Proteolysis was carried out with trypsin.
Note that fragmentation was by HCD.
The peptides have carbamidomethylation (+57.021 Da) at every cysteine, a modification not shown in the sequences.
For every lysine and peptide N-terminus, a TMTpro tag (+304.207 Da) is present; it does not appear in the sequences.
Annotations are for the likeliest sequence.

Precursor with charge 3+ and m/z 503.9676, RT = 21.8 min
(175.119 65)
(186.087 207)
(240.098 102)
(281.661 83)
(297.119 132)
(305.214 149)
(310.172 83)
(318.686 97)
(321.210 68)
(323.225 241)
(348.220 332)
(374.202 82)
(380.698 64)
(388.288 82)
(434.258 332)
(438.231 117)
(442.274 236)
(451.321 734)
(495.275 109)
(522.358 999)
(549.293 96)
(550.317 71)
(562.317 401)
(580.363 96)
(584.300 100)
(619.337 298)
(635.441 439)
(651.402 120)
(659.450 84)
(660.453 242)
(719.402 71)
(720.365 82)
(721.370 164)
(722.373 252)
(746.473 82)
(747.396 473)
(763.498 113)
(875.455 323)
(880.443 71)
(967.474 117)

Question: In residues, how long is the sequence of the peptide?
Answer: 8 residues in total.

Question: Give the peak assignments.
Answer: y1 +K (451.321) | y2 +A (522.358) | y3 +L (635.441) | y4 +Q (763.498) | b1 +E (434.258) | b2 +Q (562.317) | b3 +G (619.337) | b4 +Q (747.396) | b5 +Q (875.455) | y4-NH3 (746.473) | a4 (719.402) | QG internal (186.087) | cleaved tag (305.214)

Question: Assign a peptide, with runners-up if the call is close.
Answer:
- EQGQQLAK	almost certain, 99%

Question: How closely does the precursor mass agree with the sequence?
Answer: The mass error is +0.1 ppm, as the calculated m/z is 503.9675.

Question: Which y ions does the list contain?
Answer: y1, y2, y3 and y4.